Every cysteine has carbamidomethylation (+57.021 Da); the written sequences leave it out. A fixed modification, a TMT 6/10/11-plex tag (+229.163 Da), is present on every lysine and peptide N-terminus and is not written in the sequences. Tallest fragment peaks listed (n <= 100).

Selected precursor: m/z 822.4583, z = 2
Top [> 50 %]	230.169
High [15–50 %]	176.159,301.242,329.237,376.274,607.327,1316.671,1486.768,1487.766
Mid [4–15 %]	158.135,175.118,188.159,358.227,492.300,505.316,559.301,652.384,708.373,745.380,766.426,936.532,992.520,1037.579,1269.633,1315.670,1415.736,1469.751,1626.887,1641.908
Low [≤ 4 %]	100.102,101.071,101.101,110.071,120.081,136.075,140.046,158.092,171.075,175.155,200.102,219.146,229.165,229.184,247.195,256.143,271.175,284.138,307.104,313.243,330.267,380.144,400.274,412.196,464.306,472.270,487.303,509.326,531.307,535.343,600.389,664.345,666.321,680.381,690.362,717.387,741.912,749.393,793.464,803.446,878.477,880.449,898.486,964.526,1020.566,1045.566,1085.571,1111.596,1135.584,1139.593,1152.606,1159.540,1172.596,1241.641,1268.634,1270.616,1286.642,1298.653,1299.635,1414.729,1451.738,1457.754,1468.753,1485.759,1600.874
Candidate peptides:
#1 VYDTLGNFEK (confidence 99%)
Modifications: only the fixed ones | Formula: C70[13C]8H120N14[15N]2O22 | Precursor mass error: +2.9 ppm | Matched intensity: 56% | Bonds covered: 8 of 9 | Order not shown by the fragments: L5-G6
Marked peaks: 376.274 = y1, 505.316 = y2, 652.384 = y3, 766.426 = y4, 936.532 = y6, 1037.579 = y7, 1152.606 = y8, 1315.670 = y9, 329.237 = b1, 492.300 = b2, 607.327 = b3, 708.373 = b4, 878.477 = b6, 992.520 = b7, 1139.593 = b8, 1268.634 = b9, 487.303 = y2-18, 749.393 = y4-17, 1135.584 = y8-17, 690.362 = b4-18, 803.446 = b5-18, 301.242 = a1, 464.306 = a2, 680.381 = a4, 964.526 = a7, 1111.596 = a8, 380.144 = YDT internal, 120.081 = immonium F, 136.075 = immonium Y, 230.169 = cleaved tag

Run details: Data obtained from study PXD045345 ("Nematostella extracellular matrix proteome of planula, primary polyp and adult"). The sample was sourced from Nematostella vectensis. Sample conditions: material: decellularized mesoglea (extracellular matrix). Proteins were digested with trypsin. Data acquired on Q Exactive.